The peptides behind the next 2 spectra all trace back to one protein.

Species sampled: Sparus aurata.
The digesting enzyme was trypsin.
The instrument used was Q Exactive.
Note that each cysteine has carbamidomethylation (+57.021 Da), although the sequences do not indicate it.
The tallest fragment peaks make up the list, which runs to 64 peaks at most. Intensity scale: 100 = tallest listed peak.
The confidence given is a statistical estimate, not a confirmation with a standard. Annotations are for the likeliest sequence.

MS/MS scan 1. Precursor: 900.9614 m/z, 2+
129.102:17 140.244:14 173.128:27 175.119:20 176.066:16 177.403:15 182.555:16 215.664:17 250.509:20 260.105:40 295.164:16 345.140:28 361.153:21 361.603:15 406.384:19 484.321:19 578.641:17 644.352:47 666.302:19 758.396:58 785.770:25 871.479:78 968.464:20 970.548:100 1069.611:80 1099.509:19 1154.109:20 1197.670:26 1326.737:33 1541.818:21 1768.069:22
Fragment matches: 175.119 = y1 +R, 484.321 = y4 +PIV, 644.352 = y5 +C, 758.396 = y6 +N, 871.479 = y7 +I, 970.548 = y8 +V, 1069.611 = y9 +V, 1197.670 = y10 +Q, 1541.818 = y13 +TDQ, 260.105 = b2 +MQ, 361.153 = b3 +T, 345.140 = int(QTD)
Candidate sequences:
1. MQTDQQVVINCPIVR [99%]

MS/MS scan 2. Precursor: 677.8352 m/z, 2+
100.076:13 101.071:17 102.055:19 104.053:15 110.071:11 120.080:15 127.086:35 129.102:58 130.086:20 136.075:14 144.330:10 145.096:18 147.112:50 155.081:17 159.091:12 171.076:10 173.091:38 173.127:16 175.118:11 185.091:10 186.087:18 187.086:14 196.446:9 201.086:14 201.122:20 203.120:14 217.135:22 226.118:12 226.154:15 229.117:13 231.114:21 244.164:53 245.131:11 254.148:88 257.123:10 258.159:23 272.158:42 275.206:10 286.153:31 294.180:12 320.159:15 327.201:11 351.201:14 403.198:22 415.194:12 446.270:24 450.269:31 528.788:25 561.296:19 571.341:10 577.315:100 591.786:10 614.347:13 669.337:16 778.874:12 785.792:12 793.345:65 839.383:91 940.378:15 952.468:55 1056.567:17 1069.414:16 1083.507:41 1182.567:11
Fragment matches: 147.112 = y1 +K, 275.206 = y2 +K, 446.270 = y4 +GN, 561.296 = y5 +D, 839.383 = y7 +YD, 952.468 = y8 +I, 1083.507 = y9 +M, 1182.567 = y10 +V, 591.786 = y10^2, 173.091 = b2 +AT, 272.158 = b3 +V, 403.198 = b4 +M, 129.102 = y1-18, 130.086 = y1-17, 155.081 = b2-18, 254.148 = b3-18, 145.096 = a2, 244.164 = a3, 173.127 = int(TV-28), 201.122 = int(TV), 203.120 = int(VM-28), 217.135 = int(MI-28), 231.114 = int(VM), 245.131 = int(MI), 415.194 = int(DGNK), 104.053 = imm(M), 136.075 = imm(Y)
Candidate sequences:
1. ATVMIYDDGNKK [99%]

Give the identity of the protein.
Vasodilator-stimulated phosphoprotein (vaspb, A0A671V2Q8).

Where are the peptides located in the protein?
ATVMIYDDGNKK (11-22), MQTDQQVVINCPIVR (54-68).

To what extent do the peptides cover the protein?
Coverage: 27 of 426 residues, 6%.